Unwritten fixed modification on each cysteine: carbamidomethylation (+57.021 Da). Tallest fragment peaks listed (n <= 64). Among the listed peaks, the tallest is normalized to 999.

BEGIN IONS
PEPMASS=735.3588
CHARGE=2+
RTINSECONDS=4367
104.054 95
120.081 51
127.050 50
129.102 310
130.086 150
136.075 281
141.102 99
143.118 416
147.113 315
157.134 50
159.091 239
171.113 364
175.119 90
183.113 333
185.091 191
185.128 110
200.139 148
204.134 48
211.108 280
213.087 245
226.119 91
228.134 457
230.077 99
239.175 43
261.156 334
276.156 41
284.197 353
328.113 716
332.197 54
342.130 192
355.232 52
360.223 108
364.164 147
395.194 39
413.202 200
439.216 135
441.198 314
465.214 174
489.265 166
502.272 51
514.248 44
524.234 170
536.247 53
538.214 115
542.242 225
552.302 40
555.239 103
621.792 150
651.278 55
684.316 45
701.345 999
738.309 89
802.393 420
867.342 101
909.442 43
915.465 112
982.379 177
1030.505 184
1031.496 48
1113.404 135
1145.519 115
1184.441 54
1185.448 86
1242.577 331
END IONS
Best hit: INPDDLTPDEVNK
Posterior probability: 99%
Not ruled out: n/a
Molecular formula: C62H100N16O25 | Calculated monoisotopic mass: 1468.7046 Da | Intensity explained: 55% | Source protein: Formate--tetrahydrofolate ligase (LOC100782213, I1LFG6) | Protein positions: 206-218 | Organism: Glycine max | Precursor neutral mass: 1468.703 Da | Residues the ladder does not order: I1-N2, P8-D9
Fragment annotation: y1-H2O+ at 129.102, y1-NH3+ at 130.086, y1+ at 147.113, a2+ at 200.139, b2-NH3+ at 211.108, b2+ at 228.134, y2+ at 261.156, PDD internal at 328.113, PDE internal at 342.130, y3+ at 360.223, PDDL internal at 441.198, y4+ at 489.265, b5-NH3+ at 538.214, PDDLT internal at 542.242, b5+ at 555.239, y11++ at 621.792, y6-NH3+ at 684.316, y6+ at 701.345, y7+ at 802.393, y8+ at 915.465, y9+ at 1030.505, y10+ at 1145.519, y11+ at 1242.577
Likely co-fragmented peptide: GDGGDGTGNWIYEK/2 at m/z 734.82, with b3+ at 230.077, y2+ at 276.156, y3+ at 439.216, y4+ at 552.302, y7+ at 909.442

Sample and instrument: Sample organism: Glycine max. Sample details: material: leaf; setting: growth chamber, vermiculite; time: 28 days after planting. Protease used: trypsin. Run on Q Exactive HF.